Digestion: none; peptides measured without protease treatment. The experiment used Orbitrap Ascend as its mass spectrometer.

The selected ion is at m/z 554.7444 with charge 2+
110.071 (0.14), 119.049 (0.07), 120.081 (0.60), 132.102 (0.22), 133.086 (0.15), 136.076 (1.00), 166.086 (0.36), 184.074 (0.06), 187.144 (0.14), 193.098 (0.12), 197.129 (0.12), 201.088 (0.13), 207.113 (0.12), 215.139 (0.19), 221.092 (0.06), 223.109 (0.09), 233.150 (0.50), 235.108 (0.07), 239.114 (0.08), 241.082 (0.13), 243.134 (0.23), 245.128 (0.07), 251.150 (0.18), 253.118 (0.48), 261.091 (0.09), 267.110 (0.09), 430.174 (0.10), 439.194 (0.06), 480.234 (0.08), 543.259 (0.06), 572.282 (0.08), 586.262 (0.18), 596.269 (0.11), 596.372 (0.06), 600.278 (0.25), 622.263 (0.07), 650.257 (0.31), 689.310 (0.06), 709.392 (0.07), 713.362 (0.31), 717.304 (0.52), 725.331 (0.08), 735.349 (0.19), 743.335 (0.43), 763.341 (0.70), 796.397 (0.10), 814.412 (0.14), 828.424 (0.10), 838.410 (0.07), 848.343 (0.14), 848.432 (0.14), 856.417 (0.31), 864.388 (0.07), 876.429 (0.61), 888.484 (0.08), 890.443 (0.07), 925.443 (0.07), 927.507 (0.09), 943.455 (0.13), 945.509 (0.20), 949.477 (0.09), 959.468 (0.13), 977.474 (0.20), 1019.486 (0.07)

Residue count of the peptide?
Its length is 9 residues.

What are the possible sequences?
THEAFMMEL
Match confidence: 99%

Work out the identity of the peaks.
110.07 -> imm. H, 120.08 -> imm. F, 132.10 -> y1, 239.11 -> b2, 243.13 -> y2-H2O, 439.19 -> b4, 586.26 -> b5, 689.31 -> a6, 717.30 -> b6, 848.34 -> b7

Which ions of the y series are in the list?
y1.

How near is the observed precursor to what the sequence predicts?
Theoretical m/z = 554.7437, thus error = +1.2 ppm.